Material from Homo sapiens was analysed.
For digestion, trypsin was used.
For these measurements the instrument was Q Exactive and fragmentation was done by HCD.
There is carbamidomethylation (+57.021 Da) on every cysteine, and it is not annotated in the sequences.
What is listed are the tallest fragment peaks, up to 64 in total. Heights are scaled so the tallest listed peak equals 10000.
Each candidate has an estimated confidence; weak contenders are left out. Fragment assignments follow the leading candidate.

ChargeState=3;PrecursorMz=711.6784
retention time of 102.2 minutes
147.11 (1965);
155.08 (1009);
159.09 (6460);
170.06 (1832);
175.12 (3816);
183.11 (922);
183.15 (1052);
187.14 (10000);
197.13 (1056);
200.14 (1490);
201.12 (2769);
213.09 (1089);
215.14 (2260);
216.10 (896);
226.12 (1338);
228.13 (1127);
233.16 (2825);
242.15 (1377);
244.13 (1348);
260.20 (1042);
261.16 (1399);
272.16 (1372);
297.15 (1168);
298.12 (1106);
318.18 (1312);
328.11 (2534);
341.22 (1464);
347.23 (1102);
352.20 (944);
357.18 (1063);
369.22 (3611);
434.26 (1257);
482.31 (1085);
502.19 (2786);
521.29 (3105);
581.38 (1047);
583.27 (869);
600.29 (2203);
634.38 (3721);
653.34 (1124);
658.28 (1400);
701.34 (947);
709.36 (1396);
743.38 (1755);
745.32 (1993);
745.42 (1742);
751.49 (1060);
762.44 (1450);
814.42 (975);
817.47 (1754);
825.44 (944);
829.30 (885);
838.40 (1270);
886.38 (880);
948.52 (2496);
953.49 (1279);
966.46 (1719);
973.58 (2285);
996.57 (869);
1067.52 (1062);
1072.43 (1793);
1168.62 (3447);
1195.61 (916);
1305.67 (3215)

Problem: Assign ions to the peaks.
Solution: 147.11 is y1 +K, 260.20 is y2 +L, 347.23 is y3 +S, 434.26 is y4 +S, 521.29 is y5 +S, 634.38 is y6 +L, 762.44 is y7 +Q, 948.52 is y8 +W, 244.13 is b2 +KD, 745.32 is b7, 1072.43 is b10 +PDD, 745.42 is y7-NH3, 743.38 is y13-H2O(2+), 226.12 is b2-H2O, 328.11 is DPD internal, 159.09 is imm. W

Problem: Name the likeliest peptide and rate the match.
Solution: KDPTGMDPDDIWQLSSSLK (confidence 99%)